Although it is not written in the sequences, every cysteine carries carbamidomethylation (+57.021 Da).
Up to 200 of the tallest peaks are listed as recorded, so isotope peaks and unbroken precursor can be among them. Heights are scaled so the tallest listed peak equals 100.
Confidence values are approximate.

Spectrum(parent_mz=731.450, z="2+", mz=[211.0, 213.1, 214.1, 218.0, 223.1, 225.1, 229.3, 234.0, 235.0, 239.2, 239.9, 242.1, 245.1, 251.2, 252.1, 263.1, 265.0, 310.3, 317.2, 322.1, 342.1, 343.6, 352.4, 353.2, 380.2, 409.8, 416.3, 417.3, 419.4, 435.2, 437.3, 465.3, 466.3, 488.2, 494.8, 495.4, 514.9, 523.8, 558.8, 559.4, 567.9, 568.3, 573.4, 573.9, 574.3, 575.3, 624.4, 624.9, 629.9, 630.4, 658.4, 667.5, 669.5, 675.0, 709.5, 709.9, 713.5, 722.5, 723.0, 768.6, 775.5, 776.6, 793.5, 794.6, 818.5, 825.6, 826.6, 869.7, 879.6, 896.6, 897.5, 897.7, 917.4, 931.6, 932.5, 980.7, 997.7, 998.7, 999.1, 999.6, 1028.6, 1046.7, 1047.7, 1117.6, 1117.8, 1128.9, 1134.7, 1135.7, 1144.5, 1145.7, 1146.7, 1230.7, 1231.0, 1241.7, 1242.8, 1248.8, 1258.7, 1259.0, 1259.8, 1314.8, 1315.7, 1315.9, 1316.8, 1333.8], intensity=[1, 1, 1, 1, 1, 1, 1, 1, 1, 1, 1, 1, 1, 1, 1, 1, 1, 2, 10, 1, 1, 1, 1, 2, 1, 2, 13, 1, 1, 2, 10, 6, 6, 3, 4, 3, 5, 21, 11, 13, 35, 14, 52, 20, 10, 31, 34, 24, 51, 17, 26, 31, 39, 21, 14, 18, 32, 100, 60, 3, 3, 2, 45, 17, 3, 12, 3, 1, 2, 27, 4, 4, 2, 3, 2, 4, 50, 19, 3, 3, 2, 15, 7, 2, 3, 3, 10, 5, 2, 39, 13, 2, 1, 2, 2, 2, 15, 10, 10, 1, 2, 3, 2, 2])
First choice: ITLHTARPGVVIGK
Conf.: firm
Other candidates: none found
Modified residues: none
Explained intensity: 65%
Bonds covered: 11 of 13
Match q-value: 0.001
Source protein: Small ribosomal subunit protein uS3 (rpsC, A0A1E7YR91)
Organism: Acidithiobacillus caldus
Residues the ladder does not order: P8-V10
Fragment matches: 317.2 = y3+, 416.3 = y4+, 417.3 = y4+ M+1, 437.3 = a4+, 465.3 = b4+, 523.8 = b10++, 558.8 = y11-H2O++, 567.9 = y11++, 573.4 = b11++, 624.4 = y12++, 629.9 = b12++, 658.4 = b13++, 669.5 = y7+, 675.0 = y13++, 722.5 = parent-H2O++, 775.5 = b7-H2O+, 776.6 = b7-H2O+ M+1, 793.5 = b7+, 794.6 = b7+ M+1, 825.6 = y8+, 826.6 = y8+ M+1, 879.6 = y9-NH3+, 896.6 = y9+, 897.5 = y9+ M+1, 980.7 = y10-NH3+, 997.7 = y10+, 998.7 = y10+ M+1, 1028.6 = b10-H2O+, 1046.7 = b10+, 1047.7 = b10+ M+1, 1134.7 = y11+, 1135.7 = y11+ M+1, 1145.7 = b11+, 1146.7 = b11+ M+1, 1258.7 = b12+, 1315.9 = b13+, 1316.8 = b13+ M+1

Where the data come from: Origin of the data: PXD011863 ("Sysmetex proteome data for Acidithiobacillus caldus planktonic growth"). Organism: Acidithiobacillus caldus. The sample: material: planktonic cells. The sample was digested using trypsin. Spectrometer: LTQ Orbitrap Elite. Fragment masses are of low resolution, good to about 0.5 m/z.